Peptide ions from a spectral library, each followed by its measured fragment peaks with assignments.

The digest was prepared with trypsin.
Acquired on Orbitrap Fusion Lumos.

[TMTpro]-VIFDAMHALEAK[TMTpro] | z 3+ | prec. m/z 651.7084
110.071 26 imm H
223.463 5
226.822 100
228.632 7
230.170 18
232.178 5
242.061 5
242.760 6
262.997 6
305.216 16 intact tag
306.704 5
323.226 20
360.028 7
369.261 5
388.286 10
404.284 13 b1
416.828 6
418.299 14
419.258 11
430.092 6
447.291 6
451.320 95 y1
454.220 5
489.334 6
517.366 11 b2
522.357 8 y2
538.348 8
548.335 11
550.391 17
552.367 9
559.802 7 b7^2
560.375 9
565.369 7
566.321 8
616.407 22
631.410 12
633.428 7
674.398 16
685.396 32
692.463 9
730.939 8
741.934 11
745.453 16
746.457 21
764.485 11 y4
779.459 9 b4
807.507 9
819.526 9
831.494 6
835.524 7 y5
850.499 11 b5
858.538 6
897.026 7
899.030 8
900.041 12
981.544 18 b6
1155.813 6
1645.988 7
Certainty: 0.99

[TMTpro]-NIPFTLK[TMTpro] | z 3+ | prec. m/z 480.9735
187.144 6
217.133 8 internal-PF-28
226.825 3
230.169 3
245.128 5 internal-PF
249.123 2 internal-FT
252.677 2
282.706 2 y2^2
300.170 1
305.214 4 intact tag
315.200 3
328.165 8 internal-PFT-18
346.175 4 internal-PFT
388.287 2
391.262 4 a1
397.757 2 y4-18^2
413.253 1
418.253 3
419.257 69 b1
446.284 2 y5-18^2
450.316 3
451.319 58 y1
461.303 1
503.343 1
504.346 24 a2
531.338 5
532.340 100 b2
564.403 25 y2
629.392 1 b3
647.439 2 y3-18
664.448 1
665.451 20 y3
675.436 2
748.467 4 a4
776.461 10 b4
794.509 3 y4-18
812.517 5 y4
859.498 5 b5-18
877.509 2 b5
891.559 2 y5-18
Certainty: 0.99

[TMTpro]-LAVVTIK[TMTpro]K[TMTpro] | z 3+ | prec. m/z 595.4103
217.149 5
226.819 66
226.834 7
230.170 23
232.177 12
239.094 5
285.009 7
305.214 27 intact tag
323.225 11
355.069 9
357.068 10
368.623 5
388.287 13
390.303 26 a1
418.298 47 b1
442.315 7 y2^2
451.320 45 y1
453.335 5
489.337 34 b2
498.855 9 y3^2
549.380 16 y4^2
565.361 9
588.401 34 b3
598.918 13 y5^2
648.954 6
667.463 11 b7^2
676.460 6
683.966 23 y7^2
687.477 24 b4
722.493 6
726.492 7
728.503 8
739.773 5
740.509 6
745.435 6
745.505 6
778.030 12
778.543 6
788.519 11 b5
812.058 42
813.052 63
814.052 65
815.057 100
883.616 19 y2
901.612 7 b6
942.642 10
945.943 5
996.708 7 y3
1000.683 5
1041.700 8
1065.642 6
1097.758 15 y4
1174.777 6
1196.823 17 y5
1207.790 10
1211.819 7
1400.930 8
1461.958 31
1465.965 23
1468.863 6
1469.977 29
1473.998 45
1475.988 18
1747.164 5
Certainty: 0.99

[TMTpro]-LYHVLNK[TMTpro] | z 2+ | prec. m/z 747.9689
213.149 8
226.814 51
226.830 75
230.171 23
243.637 8
302.823 8
305.216 28 intact tag
307.287 7
323.225 46
388.290 9
390.306 20 a1
418.299 67 b1
420.243 18
451.322 40 y1
477.018 8
553.367 12 a2
565.366 27 y2
581.363 29 b2
660.400 10
678.450 58 y3
690.429 17 a3
718.423 64 b3
745.296 9
777.518 41 y4
789.495 15 a4
814.444 12
817.488 50 b4
827.469 10
914.573 35 y5
930.578 21 b5
945.175 8
1044.619 14 b6
1077.643 26 y6
1321.786 11
1322.791 11
1333.807 51
1335.806 32
1337.805 25
1339.815 100
Certainty: 0.99

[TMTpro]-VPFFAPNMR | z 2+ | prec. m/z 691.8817
175.118 7 y1
212.103 4 internal-PN
217.133 1 internal-PF-28
226.810 2
226.826 14
230.170 5
232.176 2
233.186 1
245.128 5 internal-PF
248.193 2
289.132 3 y2-17
304.230 3
305.214 21 intact tag
306.159 2 y2
323.225 8
343.142 4 internal-PNM
369.262 2
376.287 33 a1
388.286 3
392.196 8 internal-PFF
398.239 2
403.175 5 y3-17
403.280 2
404.282 60 b1
451.320 6
457.222 3
463.233 5 internal-PFFA
475.818 4
483.201 5
500.227 20 y4-17
517.254 10 y4
548.372 3
565.362 3
571.263 4 y5-17
588.291 7 y5
588.865 2
639.386 2
648.403 8 b3
674.325 2 internal-PFFAPN
681.408 2
689.913 3
718.332 2 y6-17
728.412 4
728.741 2
735.359 5 y6
767.474 2 a4
795.468 6 b4
805.366 2
866.508 9 b5
882.426 4 y7
913.589 1
919.446 1
961.467 1
962.454 9 y8-17
979.479 100 y8
1077.598 1 b7
1078.548 4
1153.590 7
1210.612 9
1221.617 22
1223.617 24
1225.631 32
1227.636 74
1256.629 4
Certainty: 0.99